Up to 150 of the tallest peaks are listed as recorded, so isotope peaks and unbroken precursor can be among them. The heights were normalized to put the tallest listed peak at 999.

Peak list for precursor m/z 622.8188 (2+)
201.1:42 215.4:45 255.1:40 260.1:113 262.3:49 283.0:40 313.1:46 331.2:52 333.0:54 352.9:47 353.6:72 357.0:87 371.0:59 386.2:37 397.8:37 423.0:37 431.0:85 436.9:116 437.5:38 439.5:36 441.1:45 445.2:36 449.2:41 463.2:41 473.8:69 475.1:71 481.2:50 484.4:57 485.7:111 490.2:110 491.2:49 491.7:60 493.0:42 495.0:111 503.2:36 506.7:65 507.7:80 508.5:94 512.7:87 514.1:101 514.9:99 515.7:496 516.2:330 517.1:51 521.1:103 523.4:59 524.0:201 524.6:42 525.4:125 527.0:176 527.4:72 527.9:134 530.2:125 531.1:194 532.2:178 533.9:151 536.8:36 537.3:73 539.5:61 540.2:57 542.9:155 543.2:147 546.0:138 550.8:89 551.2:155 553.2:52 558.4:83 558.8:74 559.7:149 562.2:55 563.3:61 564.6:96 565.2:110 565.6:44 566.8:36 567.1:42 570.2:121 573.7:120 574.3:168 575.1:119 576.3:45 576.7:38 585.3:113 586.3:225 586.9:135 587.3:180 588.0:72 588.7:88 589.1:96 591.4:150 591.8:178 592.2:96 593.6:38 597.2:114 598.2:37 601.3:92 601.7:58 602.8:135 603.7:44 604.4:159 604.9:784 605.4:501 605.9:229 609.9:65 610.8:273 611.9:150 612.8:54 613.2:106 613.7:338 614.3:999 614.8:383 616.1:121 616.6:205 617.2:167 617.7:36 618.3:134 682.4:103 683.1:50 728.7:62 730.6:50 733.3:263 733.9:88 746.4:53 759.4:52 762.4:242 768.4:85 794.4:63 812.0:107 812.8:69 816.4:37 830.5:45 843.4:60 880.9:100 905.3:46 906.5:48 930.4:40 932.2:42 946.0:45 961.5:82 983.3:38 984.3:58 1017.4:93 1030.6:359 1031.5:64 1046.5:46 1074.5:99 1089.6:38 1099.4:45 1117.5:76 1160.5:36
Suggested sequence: SPM(+15.99)PSTLPRDK, probability 85%; another sequence or form, probability 15%
Theoretical neutral mass: 1243.6231 Da | Intensity explained: 8% | Bonds covered: 3 of 10 | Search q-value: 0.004 | Protein match: Rho GTPase-activating protein 32 (Arhgap32, Q811P8) | Residues: 1237-1247
Explained peaks: 816.4: y7 | 516.2: b5 | 617.2: b6 | 613.7: precursor-H2O^2 | 614.8: precursor-NH3^2 | 517.1: b5 M+1

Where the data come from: Sampled organism(s): Mus musculus. Retinas homogenized in Tris with lithium dodecyl sulfate, reduced, alkylated, methanol-precipitated, trypsin digested, HLB cleanup; nanoLC (Aurora C18, 120 min gradient) with DIA on Orbitrap Eclipse, HCD. Sample details: material: retina. Protease used: trypsin. Instrument used: Orbitrap Eclipse. Fragmentation used: CID. Fragment m/z values are accurate only to about 0.5.